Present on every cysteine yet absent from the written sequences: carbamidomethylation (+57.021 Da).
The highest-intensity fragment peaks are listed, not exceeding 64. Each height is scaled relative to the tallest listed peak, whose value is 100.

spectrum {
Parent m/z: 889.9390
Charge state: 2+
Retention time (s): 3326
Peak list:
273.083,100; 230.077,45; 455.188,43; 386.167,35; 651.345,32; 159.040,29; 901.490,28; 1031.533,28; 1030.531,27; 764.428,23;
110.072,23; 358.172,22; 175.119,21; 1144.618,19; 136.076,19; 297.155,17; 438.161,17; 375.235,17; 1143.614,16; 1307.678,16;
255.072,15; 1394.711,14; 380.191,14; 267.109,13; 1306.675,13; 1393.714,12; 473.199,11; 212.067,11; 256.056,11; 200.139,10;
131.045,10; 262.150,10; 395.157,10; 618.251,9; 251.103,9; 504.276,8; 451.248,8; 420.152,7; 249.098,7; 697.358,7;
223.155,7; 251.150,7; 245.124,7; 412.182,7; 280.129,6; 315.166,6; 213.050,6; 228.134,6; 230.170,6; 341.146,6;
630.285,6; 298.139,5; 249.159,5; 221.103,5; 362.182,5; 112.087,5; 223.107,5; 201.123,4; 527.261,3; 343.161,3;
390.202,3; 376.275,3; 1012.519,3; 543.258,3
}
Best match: [+43.0058]-DNLSYIEHIFEISR (very strong, 99%)
Modified residues: carbamylation on the N-terminus
Formula: C79H119N21O26
Bonds covered: 13 of 13
Species: Homo sapiens
Precursor neutral mass: 1777.863 Da
Matched peaks: 110.07: immonium H; 112.09: immonium R-NH3; 131.05: a1; 136.08: immonium Y; 159.04: b1; 175.12: y1; 200.14: int(NL-CO); 201.12: int(LS); 223.11: int(SY-CO); 223.16: int(HI-CO); 228.13: int(NL); 245.12: y2-NH3; 249.10: int(EH-H2O); 251.10: int(SY); 251.15: int(HI); 255.07: b2-H2O; 256.06: b2-NH3; 262.15: y2; 267.11: int(EH); 273.08: b2; 297.16: int(NLS-H2O); 315.17: int(NLS); 358.17: a3; 362.18: int(IEH-H2O); 375.24: y3; 380.19: int(IEH); 386.17: b3; 390.20: int(IFE); 451.25: y7++; 455.19: b4-H2O; 473.20: b4; 504.28: y4; 527.26: int(EHIF); 543.26: int(YIEH); 618.25: b5-H2O; 651.35: y5; 697.36: y11++; 764.43: y6; 901.49: y7; 1012.52: y8-H2O; 1030.53: y8; 1031.53: y8 M+1; 1143.61: y9; 1144.62: y9 M+1; 1306.68: y10; 1307.68: y10 M+1; 1393.71: y11; 1394.71: y11 M+1

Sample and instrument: In terms of species, the sample is from Homo sapiens. Peptides were produced with trypsin as the protease. Peptides were fragmented with HCD.